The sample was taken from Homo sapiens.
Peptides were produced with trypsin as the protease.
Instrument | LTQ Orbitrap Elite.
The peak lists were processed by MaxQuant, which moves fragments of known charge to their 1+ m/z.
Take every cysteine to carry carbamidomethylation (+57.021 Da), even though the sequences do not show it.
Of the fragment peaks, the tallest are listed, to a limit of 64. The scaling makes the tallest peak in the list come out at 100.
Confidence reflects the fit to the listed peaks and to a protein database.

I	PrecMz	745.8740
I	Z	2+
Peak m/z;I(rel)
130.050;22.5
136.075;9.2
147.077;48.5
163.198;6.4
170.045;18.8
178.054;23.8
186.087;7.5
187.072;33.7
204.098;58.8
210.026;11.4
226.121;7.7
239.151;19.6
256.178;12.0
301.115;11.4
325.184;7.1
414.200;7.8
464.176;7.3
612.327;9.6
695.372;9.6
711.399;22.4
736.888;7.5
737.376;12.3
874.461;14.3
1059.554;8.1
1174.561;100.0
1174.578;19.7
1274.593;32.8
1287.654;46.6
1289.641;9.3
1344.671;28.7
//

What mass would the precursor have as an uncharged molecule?
1489.733 Da, i.e. (m/z − 1.00728) × 2.

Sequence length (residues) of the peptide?
It contains 14 residues.

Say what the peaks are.
- y1-NH3, 130.050
- immonium Y, 136.075
- y1, 147.077
- y2-H2O, 186.087
- y2-NH3, 187.072
- y2, 204.098
- b2-NH3, 239.151
- b2, 256.178
- int GGAD, 301.115
- y4-H2O, 414.200
- b5, 612.327
- b6, 711.399
- b7, 874.461
- b10, 1059.554
- b11, 1174.561
- b12, 1287.654
- b13, 1344.671

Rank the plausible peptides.
VRPCVVYGGADIGQ
Conf.: 99%
Could also be: none close

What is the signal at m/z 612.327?
m/z 612.327 is assigned as b5, that is, the first 5 residues (VRPCV), charge 1+.

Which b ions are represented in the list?
b2, b5, b6, b7, b10, b11, b12 and b13.

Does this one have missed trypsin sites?
None were missed.